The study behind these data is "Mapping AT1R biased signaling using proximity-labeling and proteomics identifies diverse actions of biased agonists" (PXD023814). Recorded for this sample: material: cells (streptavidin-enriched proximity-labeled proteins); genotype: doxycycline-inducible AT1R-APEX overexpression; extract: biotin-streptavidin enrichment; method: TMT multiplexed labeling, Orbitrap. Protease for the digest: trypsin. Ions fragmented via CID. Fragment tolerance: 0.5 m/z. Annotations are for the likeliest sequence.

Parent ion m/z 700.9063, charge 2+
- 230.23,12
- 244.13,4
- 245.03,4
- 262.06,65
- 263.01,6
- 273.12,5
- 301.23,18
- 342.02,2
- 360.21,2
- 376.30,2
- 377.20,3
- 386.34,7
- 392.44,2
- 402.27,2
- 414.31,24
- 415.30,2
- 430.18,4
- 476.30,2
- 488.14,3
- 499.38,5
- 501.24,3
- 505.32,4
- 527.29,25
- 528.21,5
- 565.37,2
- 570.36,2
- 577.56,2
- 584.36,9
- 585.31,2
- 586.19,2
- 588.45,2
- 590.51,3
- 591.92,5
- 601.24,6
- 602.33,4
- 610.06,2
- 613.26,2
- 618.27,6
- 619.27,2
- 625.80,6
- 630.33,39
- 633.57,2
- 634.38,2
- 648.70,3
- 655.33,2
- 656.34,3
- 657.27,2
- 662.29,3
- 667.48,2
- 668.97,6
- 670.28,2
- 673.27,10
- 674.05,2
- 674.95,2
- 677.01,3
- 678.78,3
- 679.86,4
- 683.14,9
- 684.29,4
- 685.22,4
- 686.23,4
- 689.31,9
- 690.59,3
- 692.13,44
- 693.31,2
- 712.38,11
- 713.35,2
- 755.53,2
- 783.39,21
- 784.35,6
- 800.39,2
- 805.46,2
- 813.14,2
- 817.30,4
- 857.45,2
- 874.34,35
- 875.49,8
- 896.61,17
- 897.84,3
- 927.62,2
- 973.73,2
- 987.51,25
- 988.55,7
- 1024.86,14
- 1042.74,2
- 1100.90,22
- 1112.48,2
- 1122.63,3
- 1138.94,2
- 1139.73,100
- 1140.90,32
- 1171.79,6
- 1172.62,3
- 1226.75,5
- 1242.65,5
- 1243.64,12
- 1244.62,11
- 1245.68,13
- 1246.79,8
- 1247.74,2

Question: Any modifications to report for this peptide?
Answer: Yes, it has a TMT 6/10/11-plex tag on the N-terminus.

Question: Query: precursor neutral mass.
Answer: By the relation M = (m/z − 1.00728) × 2, M is 1399.798 Da.

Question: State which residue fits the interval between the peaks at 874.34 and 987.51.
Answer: It works out to 113.17, which fits leucine or isoleucine (L/I) (residue mass 113.08).

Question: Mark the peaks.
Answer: 262.06 = y2 +SR; 377.20 = y3 +D; 505.32 = y4 +Q; 618.27 = y5 +L; 689.31 = y6 +A; 817.30 = y7 +Q; 874.34 = y8 +G; 987.51 = y9 +L; 301.23 = b1 +[TMT6plex]-A; 414.31 = b2 +L; 527.29 = b3 +L; 584.36 = b4 +G; 712.38 = b5 +Q; 783.39 = b6 +A; 896.61 = b7 +L; 1024.86 = b8 +Q; 1139.73 = b9 +D; 1226.75 = b10 +S; 244.13 = y2-18; 245.03 = y2-17; 360.21 = y3-17; 488.14 = y4-17; 601.24 = y5-17; 1122.63 = b9-17; 273.12 = a1; 386.34 = a2; 499.38 = a3; 692.13 = precursor-18^2; 415.30 = b2 isotope; 528.21 = b3 isotope; 585.31 = b4 isotope; 619.27 = y5 isotope; 713.35 = b5 isotope; 784.35 = b6 isotope; 875.49 = y8 isotope; 988.55 = y9 isotope; 1140.90 = b9 isotope

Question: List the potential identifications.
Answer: {"[TMT6plex]-ALLGQALQDSR": "99%"}

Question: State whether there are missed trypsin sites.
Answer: Zero missed sites.

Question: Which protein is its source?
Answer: Thioredoxin reductase 1, cytoplasmic (TXNRD1, Q16881), residues 224 to 234.

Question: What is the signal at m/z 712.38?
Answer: The signal at m/z 712.38 is annotated b5: the first 5 residues (ALLGQ), charge 1+.